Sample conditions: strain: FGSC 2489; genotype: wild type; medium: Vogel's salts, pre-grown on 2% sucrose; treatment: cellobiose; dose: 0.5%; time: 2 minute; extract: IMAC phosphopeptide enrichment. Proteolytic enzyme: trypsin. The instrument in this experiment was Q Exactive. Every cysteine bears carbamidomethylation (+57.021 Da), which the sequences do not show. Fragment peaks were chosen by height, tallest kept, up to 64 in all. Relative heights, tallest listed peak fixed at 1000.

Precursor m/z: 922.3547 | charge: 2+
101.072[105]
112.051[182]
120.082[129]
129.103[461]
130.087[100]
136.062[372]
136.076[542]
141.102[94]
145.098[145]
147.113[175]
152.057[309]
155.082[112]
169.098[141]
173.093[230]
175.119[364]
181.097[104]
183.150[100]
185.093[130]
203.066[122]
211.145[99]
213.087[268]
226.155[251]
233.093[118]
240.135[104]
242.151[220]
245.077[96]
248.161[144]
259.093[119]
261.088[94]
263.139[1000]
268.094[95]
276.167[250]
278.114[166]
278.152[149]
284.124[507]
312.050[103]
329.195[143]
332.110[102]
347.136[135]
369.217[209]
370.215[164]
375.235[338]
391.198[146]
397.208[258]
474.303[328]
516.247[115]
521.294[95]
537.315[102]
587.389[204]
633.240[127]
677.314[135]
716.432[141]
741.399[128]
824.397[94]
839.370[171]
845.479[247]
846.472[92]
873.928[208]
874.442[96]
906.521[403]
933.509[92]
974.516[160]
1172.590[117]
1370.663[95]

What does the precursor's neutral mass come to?
The m/z less the proton mass (1.00728), all multiplied by 2, is 1842.695 Da.

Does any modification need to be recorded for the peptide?
Yes. Modification list: phosphorylation on S3 and phosphorylation on S5.

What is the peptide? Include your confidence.
YNS[+79.9663]ES[+79.9663]EEEEIVVTR, probability 0.99

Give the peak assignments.
136.076 immonium Y, 175.119 y1, 261.088 b2-NH3, 276.167 y2, 278.114 b2, 347.136 b3-H3PO4, 375.235 y3, 474.303 y4, 587.389 y5, 716.432 y6, 845.479 y7, 974.516 y8, 1172.590 y10-H3PO4

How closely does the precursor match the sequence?
The deviation from the calculated m/z of 922.3554 is -0.7 ppm.

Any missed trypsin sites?
No site was missed.